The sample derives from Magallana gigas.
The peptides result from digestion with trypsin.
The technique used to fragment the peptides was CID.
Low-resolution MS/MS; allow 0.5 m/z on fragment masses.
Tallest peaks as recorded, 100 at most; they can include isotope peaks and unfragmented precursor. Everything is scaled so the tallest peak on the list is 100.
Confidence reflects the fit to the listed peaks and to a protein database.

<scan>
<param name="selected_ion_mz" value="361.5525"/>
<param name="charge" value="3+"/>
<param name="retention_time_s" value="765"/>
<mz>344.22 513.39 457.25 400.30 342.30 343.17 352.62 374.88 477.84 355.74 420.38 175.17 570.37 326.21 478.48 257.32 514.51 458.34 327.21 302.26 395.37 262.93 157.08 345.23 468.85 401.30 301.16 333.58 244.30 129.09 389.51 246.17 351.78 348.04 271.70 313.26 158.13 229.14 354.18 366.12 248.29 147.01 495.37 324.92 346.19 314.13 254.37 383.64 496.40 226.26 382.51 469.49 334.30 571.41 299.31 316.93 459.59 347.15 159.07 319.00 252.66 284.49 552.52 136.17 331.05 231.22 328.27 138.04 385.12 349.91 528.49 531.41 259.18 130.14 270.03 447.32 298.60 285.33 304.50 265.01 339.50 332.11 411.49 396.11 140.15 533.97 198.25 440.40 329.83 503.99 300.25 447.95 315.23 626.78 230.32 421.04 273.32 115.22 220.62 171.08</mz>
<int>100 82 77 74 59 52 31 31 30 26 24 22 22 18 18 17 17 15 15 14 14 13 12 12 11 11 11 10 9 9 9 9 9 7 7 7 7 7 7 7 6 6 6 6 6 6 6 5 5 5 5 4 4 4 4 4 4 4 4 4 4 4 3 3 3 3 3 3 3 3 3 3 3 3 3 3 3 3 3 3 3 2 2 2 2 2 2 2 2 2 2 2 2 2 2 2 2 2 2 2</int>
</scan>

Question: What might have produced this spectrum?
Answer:
1) RQDGLLRPK (prob. 99%)

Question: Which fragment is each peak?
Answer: a1 or y1-H2O 129.09, y2 244.30, y4++ 257.32, y6++ or b6++ 342.30, prec-H2O+++ 355.74, y3 400.30, y3 13C 401.30, b7++ 420.38, b4 457.25, b4 13C 458.34, b8++ 468.85, y4 513.39, y4 13C 514.51, b5 570.37, b5 13C 571.41

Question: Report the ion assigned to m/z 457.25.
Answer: Identity of m/z 457.25: b4 - the first 4 residues (RQDG), charge 1+.